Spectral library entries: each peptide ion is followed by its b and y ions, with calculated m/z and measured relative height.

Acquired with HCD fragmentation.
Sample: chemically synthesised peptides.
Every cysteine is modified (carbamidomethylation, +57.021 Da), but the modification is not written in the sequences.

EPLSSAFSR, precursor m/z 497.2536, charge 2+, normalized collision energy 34
767.4046 = 44 y7+
654.3206 = 100 y6+
567.2885 = 70 y5+
480.2565 = 33 y4+
432.7323 = 4 y8++
409.2194 = 23 y3+
262.1510 = 12 y2+
227.1026 = 5 b2+
175.1190 = 34 y1+

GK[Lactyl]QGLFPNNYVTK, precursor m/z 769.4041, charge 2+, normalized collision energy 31
1280.6633 = 7 y11+
1152.6047 = 26 y10+
1095.5834 = 13 y9+
1028.5160 = 1 b9+
982.4993 = 46 y8+
835.4308 = 100 y7+
740.8934 = 1 y12++
738.3781 = 10 y6+
703.3774 = 3 b6+
645.8275 = 2 b11++
640.8353 = 3 y11++
624.3351 = 9 y5+
548.2953 = 2 y9++
514.7616 = 1 b9++
510.2922 = 9 y4+
491.7533 = 2 y8++
443.2249 = 14 b4+
418.2191 = 10 y7++
386.2034 = 18 b3+
347.2289 = 13 y3+
258.1448 = 64 b2+
248.1605 = 23 y2+
147.1128 = 14 y1+

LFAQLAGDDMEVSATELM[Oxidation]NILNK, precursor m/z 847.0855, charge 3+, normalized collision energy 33
1348.7141 = 9 y12+
1249.6456 = 19 y11+
1191.5350 = 24 b11+
1162.6136 = 15 y10+
1091.5765 = 34 y9+
1062.4924 = 17 b10+
990.5289 = 22 y8+
931.4520 = 27 b9+
861.4863 = 28 y7+
816.4250 = 17 b8+
748.4022 = 18 y6+
701.3981 = 6 b7+
644.3766 = 27 b6+
601.3668 = 24 y5+
573.3395 = 26 b5+
487.3239 = 13 y4+
460.2554 = 39 b4+
374.2398 = 60 y3+
332.1969 = 18 b3+
261.1598 = 100 b2+
261.1557 = 100 y2+
244.1656 = 9 y4++
147.1128 = 42 y1+

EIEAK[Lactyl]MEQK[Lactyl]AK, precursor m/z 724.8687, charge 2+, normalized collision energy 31
1206.6035 = 25 y9+
1077.5609 = 14 y8+
1031.4714 = 2 b8+
1006.5237 = 16 y7+
806.4077 = 78 y6+
774.3702 = 15 b6+
675.3672 = 100 y5+
643.3297 = 3 b5+
546.3246 = 18 y4+
539.2841 = 7 y8++
503.7655 = 5 y7++
443.2137 = 1 b4+
418.2660 = 30 y3+
372.1765 = 21 b3+
338.1872 = 17 y5++
243.1339 = 60 b2+
218.1499 = 27 y2+
147.1128 = 96 y1+

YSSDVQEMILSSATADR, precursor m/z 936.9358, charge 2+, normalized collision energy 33
1622.7690 = 5 y15+
1535.7369 = 7 y14+
1420.7101 = 11 y13+
1321.6416 = 76 y12+
1193.5830 = 70 y11+
1064.5405 = 65 y10+
1053.4557 = 2 b9+
940.3717 = 4 b8+
933.5000 = 55 y9+
820.4159 = 100 y8+
809.3312 = 6 b7+
707.3318 = 67 y7+
680.2886 = 5 b6+
620.2998 = 23 y6+
552.2300 = 9 b5+
533.2678 = 10 y5+
462.2307 = 9 y4+
453.1616 = 28 b4+
361.1830 = 6 y3+
338.1347 = 2 b3+
290.1459 = 5 y2+
251.1026 = 21 b2+
175.1190 = 34 y1+

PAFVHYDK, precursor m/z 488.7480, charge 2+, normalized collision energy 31
879.4359 = 51 y7+
830.3832 = 10 b7+
808.3988 = 47 y6+
715.3562 = 3 b6+
661.3304 = 28 y5+
562.2620 = 50 y4+
552.2929 = 8 b5+
425.2031 = 44 y3+
415.2340 = 17 b4+
404.7030 = 6 y6++
331.1689 = 1 y5++
316.1656 = 29 b3+
281.6346 = 4 y4++
262.1397 = 29 y2+
169.0972 = 77 b2+
147.1128 = 100 y1+

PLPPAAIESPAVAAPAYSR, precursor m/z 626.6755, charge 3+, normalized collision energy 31
1285.7151 = 1 b14+
1214.6780 = 2 b13+
1143.6409 = 1 b12+
1089.5687 = 2 y11+
1044.5724 = 20 b11+
1002.5367 = 6 y10+
905.4839 = 2 y9+
876.4825 = 16 b9+
834.4468 = 72 y8+
834.4412 = 72 y17++
789.4505 = 10 b8+
737.3884 = 9 y15++
735.3784 = 68 y7+
664.3413 = 56 y6+
660.4079 = 11 b7+
609.8093 = 7 y12++
593.3042 = 100 y5+
547.3239 = 46 b6+
545.2880 = 8 y11++
501.7720 = 8 y10++
496.2514 = 6 y4+
476.2867 = 4 b5+
453.2456 = 1 y9++
425.2143 = 6 y3+
417.7271 = 9 y8++
405.2496 = 1 b4+
332.6743 = 5 y6++
308.1969 = 2 b3+
297.1557 = 39 y5++
211.1441 = 17 b2+
175.1190 = 44 y1+